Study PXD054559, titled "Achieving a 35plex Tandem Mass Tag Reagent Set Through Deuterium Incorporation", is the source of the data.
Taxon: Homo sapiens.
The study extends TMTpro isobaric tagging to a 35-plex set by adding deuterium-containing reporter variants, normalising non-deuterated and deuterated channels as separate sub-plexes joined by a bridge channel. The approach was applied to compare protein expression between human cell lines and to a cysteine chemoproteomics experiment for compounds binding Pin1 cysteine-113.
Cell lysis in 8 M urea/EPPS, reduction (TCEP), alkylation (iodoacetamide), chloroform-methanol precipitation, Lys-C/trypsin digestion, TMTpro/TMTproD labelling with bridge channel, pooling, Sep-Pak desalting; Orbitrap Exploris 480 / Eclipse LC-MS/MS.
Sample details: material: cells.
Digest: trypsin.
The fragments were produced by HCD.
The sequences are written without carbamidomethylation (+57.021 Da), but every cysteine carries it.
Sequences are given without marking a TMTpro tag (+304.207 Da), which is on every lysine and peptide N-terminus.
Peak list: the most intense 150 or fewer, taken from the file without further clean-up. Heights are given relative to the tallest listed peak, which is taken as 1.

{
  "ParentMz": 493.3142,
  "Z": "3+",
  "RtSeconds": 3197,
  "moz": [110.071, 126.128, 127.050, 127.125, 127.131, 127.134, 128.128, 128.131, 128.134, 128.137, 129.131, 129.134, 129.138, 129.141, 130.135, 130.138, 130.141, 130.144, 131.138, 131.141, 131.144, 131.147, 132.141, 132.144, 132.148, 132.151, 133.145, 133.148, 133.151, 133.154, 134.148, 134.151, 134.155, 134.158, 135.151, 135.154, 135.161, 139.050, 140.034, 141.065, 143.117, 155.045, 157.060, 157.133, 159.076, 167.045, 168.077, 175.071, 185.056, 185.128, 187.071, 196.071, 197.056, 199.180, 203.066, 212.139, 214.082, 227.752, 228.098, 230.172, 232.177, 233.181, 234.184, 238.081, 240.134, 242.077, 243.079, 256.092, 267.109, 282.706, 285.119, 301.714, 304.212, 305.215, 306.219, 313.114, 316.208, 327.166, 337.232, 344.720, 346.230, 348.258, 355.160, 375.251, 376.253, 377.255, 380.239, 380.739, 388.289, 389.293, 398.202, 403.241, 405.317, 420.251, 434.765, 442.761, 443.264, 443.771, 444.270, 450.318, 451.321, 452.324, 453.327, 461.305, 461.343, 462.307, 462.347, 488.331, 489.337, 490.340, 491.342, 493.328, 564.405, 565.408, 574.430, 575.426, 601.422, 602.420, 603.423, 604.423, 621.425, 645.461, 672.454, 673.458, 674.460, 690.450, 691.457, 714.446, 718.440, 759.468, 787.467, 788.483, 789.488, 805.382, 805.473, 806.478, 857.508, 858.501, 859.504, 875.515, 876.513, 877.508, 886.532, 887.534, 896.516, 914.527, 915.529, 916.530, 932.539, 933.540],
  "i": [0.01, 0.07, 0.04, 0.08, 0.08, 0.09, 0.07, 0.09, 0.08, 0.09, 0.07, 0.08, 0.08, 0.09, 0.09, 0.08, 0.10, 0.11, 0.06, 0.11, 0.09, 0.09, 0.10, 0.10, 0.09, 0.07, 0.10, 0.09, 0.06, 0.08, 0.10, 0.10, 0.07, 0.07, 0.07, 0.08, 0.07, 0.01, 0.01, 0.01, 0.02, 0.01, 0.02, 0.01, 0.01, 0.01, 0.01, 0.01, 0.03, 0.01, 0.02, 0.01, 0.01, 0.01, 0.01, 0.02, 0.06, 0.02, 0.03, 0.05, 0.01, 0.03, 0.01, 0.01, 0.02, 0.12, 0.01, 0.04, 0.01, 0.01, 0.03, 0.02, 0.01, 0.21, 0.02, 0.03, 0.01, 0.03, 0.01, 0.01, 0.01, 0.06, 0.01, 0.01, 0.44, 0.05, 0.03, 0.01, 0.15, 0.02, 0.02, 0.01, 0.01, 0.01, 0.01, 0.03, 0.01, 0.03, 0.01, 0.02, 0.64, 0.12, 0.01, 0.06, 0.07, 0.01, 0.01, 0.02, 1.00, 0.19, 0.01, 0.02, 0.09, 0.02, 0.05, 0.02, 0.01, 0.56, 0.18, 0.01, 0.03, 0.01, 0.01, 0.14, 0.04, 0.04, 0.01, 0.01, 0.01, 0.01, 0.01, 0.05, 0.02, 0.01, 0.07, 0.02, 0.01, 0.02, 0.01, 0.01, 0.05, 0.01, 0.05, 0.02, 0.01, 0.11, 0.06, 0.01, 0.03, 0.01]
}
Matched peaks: 489.337 b2; 451.321 y1; 602.420 b3; 376.253 b1; 305.215 intact tag; 490.340 b2 iso1; 603.423 b3 iso1; 673.458 b4; 242.077 int DS[-18.0106]G; 452.324 y1 iso1; 914.527 b7; 131.141 reporter ion; 130.144 reporter ion; 132.141 reporter ion; 134.148 reporter ion; 130.141 reporter ion; 133.145 reporter ion; 134.151 reporter ion; 132.144 reporter ion; 564.405 y2; 130.135 reporter ion; 129.141 reporter ion; 132.148 reporter ion; 131.147 reporter ion; 131.144 reporter ion; 127.134 reporter ion; 128.131 reporter ion; 133.148 reporter ion; 128.137 reporter ion; 127.125 reporter ion; 133.154 reporter ion; 128.134 reporter ion; 130.138 reporter ion; 127.131 reporter ion; 129.134 reporter ion; 135.154 reporter ion; 129.138 reporter ion; 134.158 reporter ion; 805.473 y5; 128.128 reporter ion; 132.151 reporter ion; 126.128 reporter ion; 135.161 reporter ion; 134.155 reporter ion; 461.343 a2; 129.131 reporter ion; 135.151 reporter ion; 133.151 reporter ion; 131.138 reporter ion; 915.529 b7 iso1; 348.258 a1; 788.483 b5; 574.430 a3; 886.532 a7; 377.255 b1 iso1; 876.513 y6; 256.092 int ADS[-18.0106]; 674.460 b4 iso1; 690.450 y4; 127.050 int S[-18.0106]G; 185.056 int DS[-18.0106]; 621.425 y3; 313.114 int ADS[-18.0106]G; 565.408 y2 iso1; 187.071 int AD; 806.478 y5 iso1; 306.219 intact tag iso1; 887.534 a7 iso1; 858.501 y6-H2O; 240.134 int S[-18.0106]GL; 789.488 b5 iso1; 157.060 int DS[-18.0106]-CO; 185.128 int IA; 604.423 b3 iso2; 491.342 b2 iso2; 403.241 y5 2+; 916.530 b7 iso2; 157.133 int IA-CO; 462.347 a2 iso1; 896.516 b7-H2O; 453.327 y1 iso2; 238.081 int ADS[-18.0106]-H2O; 787.467 y5-H2O; 167.045 int DS[-18.0106]-H2O; 159.076 int AD-CO; 691.457 y4 iso1; 857.508 b6; 859.504 y6-H2O iso1; 243.079 int DS[-18.0106]G iso1; 645.461 a4; 355.160 int DS[-18.0106]GL; 282.706 y2 2+
Proposed sequence: ALIADS[-18.0106]GLK
Est. probability: 90%
Not ruled out: none close
PTMs: dehydration on S6
Elemental formula: C55[13C]14H118N12[15N]4O18
Precursor mass error: +3.1 ppm
Explained intensity: 88%
Backbone bonds with an ion: 8 of 8
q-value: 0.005
Source protein: Succinate--CoA ligase [ADP-forming] subunit beta, mitochondrial (SUCLA2, Q9P2R7)
Organism: Homo sapiens
Order not fixed by the main ion series: none